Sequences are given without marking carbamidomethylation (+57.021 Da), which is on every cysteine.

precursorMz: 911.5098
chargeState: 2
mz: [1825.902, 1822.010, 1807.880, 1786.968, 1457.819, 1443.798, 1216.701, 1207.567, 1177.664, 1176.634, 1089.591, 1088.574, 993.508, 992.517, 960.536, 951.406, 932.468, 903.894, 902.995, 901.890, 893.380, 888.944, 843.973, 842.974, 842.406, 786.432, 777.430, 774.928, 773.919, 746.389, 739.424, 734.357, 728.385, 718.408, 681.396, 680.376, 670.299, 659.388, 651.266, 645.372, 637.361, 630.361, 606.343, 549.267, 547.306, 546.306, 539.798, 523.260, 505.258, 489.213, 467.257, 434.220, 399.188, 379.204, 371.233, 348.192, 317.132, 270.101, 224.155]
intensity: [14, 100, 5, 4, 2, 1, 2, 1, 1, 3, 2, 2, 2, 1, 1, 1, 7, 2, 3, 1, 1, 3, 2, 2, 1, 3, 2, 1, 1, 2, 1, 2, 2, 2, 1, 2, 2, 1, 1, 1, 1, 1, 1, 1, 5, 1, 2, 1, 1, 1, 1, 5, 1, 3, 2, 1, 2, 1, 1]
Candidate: HLQNLKEEIAVLSAEK
Assignment confidence: confident
Modified residues: none
Chemical formula: C80H136N22O26
Theoretical neutral mass: 1820.9996 Da
Error: +3.0 ppm
Intensity explained: 61%
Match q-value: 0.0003
Order taken from the database: N4-L5, I9-A10, S13-A14, E15-K16
Marked peaks:
m/z 1822.01: precursor
m/z 547.31: y5
m/z 434.22: y4
m/z 903.00: precursor-NH3++
m/z 786.43: y14++
m/z 379.20: b3
m/z 1176.63: b10
m/z 1457.82: b13-H2O
m/z 1088.57: y10
m/z 842.97: y15++
m/z 1216.70: y11
m/z 777.43: y14-H2O++
m/z 606.34: b5
m/z 1443.80: y13
m/z 992.52: b8
m/z 773.92: b14++

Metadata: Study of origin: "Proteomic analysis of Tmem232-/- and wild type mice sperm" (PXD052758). The sample under study is from Mus musculus. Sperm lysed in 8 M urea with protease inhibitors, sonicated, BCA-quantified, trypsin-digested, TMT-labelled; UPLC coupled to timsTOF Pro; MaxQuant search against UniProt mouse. Proteolysis was carried out with trypsin. Instrument for these spectra: timsTOF Pro. Charge deconvolution was applied to those fragments whose charge was readable.